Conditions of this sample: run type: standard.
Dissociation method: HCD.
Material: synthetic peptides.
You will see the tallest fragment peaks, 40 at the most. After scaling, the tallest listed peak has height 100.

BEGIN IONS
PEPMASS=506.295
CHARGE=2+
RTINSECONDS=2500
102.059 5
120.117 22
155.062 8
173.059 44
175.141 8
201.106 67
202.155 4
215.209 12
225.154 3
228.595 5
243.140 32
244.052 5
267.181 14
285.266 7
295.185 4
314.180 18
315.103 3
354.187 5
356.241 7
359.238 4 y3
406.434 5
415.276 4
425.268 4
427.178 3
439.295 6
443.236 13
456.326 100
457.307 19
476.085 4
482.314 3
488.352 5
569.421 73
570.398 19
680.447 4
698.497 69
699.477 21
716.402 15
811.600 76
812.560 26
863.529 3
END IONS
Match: AELELPAIR
Confidence in the match: 0.60